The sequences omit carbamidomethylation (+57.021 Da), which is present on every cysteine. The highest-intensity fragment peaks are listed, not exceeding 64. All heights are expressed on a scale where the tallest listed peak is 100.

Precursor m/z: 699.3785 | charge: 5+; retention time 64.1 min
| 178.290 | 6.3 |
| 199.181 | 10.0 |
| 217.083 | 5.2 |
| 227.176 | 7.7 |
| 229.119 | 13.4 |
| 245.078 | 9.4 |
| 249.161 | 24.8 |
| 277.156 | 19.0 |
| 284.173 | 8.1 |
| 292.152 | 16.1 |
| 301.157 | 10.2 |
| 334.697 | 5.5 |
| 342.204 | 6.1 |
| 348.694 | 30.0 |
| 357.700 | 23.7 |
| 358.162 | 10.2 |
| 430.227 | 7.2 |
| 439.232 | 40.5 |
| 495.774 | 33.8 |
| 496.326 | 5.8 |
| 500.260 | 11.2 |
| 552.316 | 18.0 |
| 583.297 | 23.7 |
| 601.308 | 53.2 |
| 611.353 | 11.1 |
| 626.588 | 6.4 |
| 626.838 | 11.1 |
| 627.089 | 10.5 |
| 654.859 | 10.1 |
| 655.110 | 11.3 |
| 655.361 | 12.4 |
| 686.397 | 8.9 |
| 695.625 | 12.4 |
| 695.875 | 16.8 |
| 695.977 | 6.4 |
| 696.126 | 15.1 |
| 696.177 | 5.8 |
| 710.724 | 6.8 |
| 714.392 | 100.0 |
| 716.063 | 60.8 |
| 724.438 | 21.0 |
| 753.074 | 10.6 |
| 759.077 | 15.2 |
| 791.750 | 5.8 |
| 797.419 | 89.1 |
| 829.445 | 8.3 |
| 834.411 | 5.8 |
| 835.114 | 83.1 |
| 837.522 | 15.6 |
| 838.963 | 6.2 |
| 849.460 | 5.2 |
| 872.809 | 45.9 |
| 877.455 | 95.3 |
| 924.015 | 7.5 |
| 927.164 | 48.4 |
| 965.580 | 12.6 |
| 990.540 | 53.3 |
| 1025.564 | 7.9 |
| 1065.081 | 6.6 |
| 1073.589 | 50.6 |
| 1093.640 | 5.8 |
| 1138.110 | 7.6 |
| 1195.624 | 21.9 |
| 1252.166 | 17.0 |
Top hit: RGTGQTLYILDEPTTGLHFADIQQLLDVLHK
Match confidence: 0.99
Modifications: none; Molecular formula: C157H250N42O48; Theoretical neutral mass: 3491.8413 Da; Precursor mass error: +4.2 ppm; Taxon: Escherichia coli; Order not shown by the fragments: R1-Q5, P13-T15, G16-L17, H18-I22, V28-L29, H30-K31
Explained peaks: int IL-CO 199.181, int DE-CO 217.083, int IL 227.176, int LD 229.119, int DE 245.078, int LY-CO 249.161, int LY 277.156, y2 284.173, b6-H2O(2+) 292.152, b6(2+) 301.157, int ILD 342.204, b7-H2O(2+) 348.694, b7(2+) 357.700, int LDE 358.162, b8-H2O(2+) 430.227, b8(2+) 439.232, b9(2+) 495.774, y4 496.326, b5 500.260, b10(2+) 552.316, b6-H2O 583.297, b6 601.308, y5 611.353, a7 686.397, precursor-NH3(5+) 695.977, precursor-NH3(5+) iso1 696.177, b7 714.392, y19(3+) 716.063, y6 724.438, y20(3+) 759.077, y21(3+) 797.419, y22(3+) 835.114, y7 837.522, y14(2+) 838.963, a8 849.460, y23(3+) 872.809, b8 877.455, y16(2+) 924.015, y24(3+) 927.164, y8 965.580, b9 990.540, y19-NH3(2+) 1065.081, y19(2+) 1073.589, y9 1093.640, y20(2+) 1138.110, y21(2+) 1195.624, y22(2+) 1252.166

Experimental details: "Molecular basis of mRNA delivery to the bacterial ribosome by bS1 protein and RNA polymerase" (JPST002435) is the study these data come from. Organism(s): Escherichia coli. Recorded for this sample: fraction: peptide SEC fraction 5. The peptides come from proteins digested with trypsin. Instrument: Orbitrap Fusion Lumos, HCD.